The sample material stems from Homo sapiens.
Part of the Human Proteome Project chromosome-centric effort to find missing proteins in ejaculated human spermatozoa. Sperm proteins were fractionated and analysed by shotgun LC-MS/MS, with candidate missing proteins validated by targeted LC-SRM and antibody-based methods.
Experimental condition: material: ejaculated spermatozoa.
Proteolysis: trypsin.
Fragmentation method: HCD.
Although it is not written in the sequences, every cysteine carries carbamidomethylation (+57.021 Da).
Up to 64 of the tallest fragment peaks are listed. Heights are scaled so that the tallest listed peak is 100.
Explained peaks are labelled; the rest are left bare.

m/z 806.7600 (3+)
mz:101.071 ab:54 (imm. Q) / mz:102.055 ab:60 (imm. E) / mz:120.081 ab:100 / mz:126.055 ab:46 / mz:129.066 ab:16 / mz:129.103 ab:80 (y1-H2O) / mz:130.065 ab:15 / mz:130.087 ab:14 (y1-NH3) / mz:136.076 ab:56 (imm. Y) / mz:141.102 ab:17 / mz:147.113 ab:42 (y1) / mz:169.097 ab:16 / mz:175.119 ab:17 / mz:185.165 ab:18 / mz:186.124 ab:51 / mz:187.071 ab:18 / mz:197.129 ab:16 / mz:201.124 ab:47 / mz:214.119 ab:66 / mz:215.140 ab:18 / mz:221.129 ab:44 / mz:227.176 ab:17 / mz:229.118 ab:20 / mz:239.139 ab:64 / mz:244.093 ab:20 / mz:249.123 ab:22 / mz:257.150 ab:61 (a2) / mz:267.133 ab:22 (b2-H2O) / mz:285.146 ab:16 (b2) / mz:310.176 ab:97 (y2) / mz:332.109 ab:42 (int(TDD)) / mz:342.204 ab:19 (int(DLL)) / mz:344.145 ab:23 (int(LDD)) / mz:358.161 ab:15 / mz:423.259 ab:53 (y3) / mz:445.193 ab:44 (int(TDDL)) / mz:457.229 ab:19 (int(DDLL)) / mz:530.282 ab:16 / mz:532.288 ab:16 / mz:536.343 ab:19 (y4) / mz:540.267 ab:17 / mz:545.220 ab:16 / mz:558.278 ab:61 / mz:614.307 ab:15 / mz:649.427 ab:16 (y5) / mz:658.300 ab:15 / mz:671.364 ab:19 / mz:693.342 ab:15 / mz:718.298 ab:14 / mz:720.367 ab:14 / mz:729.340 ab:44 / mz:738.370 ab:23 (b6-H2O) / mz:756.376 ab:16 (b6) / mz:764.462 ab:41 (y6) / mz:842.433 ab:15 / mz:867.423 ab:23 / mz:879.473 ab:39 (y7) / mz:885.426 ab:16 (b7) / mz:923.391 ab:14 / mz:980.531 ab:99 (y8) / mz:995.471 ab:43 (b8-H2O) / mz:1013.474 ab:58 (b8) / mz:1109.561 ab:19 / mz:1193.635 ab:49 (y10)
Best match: (ac)-ELDDKLEQLVNVTDDLLIYK
Probability: 99%
Mods: acetylation on the N-terminus
Molecular formula: C108H176N24O38
Theoretical neutral mass: 2417.2577 Da
Precursor error: +0.2 ppm
Species: Homo sapiens
Observed mass: 2417.258 Da
Order not shown by the fragments: E1-L2, D3-L6, L9-V10, N11-V12